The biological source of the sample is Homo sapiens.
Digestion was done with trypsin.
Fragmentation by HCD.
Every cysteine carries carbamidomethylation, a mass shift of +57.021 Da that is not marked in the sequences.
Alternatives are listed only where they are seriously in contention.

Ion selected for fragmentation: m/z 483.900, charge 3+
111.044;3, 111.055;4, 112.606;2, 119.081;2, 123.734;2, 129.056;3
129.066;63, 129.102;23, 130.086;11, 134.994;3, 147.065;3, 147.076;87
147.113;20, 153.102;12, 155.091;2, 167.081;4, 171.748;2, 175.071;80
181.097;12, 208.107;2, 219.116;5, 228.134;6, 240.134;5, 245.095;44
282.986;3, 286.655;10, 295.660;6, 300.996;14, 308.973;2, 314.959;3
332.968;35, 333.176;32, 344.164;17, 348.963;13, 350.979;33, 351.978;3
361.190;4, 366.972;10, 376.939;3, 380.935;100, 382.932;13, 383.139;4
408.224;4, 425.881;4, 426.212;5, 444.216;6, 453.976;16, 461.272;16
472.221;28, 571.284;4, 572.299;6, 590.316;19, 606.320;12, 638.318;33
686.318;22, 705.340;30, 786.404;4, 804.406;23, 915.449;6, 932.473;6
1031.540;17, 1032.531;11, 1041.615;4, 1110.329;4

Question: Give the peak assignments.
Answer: 129.102 y(1)-H2O, 130.086 y(1)-NH3, 147.076 a(2), 147.113 y(1), 175.071 b(2), 228.134 VQ internal, 245.095 PM(+15.99) internal, 286.655 y(5)-H2O++, 295.660 y(5)++, 333.176 y(3), 344.164 y(6)-H2O++, 425.881 y(11)+++, 426.212 y(11)+++ isotope, 461.272 y(4), 472.221 PM(+15.99)VQ internal, 572.299 y(5)-H2O, 590.316 y(5), 606.320 y(11)-CH4SO++, 638.318 y(11)++, 686.318 PM(+15.99)VQVD internal, 705.340 y(6), 786.404 y(7)-H2O, 804.406 y(7), 915.449 y(8)-NH3, 932.473 y(8), 1031.540 y(9)

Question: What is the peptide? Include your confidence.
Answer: SSPM(+15.99)VQVDEKGEK (almost certain)